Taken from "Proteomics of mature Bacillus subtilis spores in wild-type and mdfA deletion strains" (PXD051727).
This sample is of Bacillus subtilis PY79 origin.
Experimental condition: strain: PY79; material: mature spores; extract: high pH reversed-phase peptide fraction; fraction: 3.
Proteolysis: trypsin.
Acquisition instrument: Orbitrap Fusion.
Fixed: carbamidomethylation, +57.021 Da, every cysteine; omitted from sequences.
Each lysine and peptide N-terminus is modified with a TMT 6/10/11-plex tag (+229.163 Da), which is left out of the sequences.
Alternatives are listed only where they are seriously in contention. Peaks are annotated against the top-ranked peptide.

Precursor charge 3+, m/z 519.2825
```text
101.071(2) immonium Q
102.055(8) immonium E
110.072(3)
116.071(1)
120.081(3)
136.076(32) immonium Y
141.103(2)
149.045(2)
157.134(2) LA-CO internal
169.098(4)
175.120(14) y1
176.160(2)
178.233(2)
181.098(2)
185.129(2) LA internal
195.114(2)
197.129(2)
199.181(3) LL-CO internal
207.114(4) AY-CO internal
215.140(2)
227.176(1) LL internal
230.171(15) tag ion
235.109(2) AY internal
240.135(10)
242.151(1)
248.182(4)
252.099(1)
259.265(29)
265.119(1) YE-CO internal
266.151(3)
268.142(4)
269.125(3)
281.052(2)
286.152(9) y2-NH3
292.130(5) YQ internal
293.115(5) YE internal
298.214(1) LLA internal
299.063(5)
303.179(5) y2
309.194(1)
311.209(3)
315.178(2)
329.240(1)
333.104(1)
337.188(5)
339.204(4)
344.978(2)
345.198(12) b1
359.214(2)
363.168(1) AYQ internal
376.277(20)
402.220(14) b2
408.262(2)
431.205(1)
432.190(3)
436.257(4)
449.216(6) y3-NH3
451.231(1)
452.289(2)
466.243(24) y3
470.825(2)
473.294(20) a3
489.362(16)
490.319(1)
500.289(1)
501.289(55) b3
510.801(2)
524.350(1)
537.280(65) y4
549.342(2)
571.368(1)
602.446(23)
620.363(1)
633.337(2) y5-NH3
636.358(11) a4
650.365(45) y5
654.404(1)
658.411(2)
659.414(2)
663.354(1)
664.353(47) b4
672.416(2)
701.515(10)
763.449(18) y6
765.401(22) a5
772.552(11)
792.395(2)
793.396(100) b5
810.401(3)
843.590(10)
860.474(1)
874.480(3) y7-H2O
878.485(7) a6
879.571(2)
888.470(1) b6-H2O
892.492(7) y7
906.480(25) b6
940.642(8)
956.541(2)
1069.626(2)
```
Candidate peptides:
1. DGVYELLAYQR: 99%
Mods: only the fixed ones; Elemental formula: C68[13C]4H111N16[15N]O21; Matched intensity: 70%; Bonds covered: 10 of 10; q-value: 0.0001; From protein: Uncharacterized protein YybI (yybI, P37495); Protein positions: 213-223; Species: Bacillus subtilis; Neutral mass: 1554.826 Da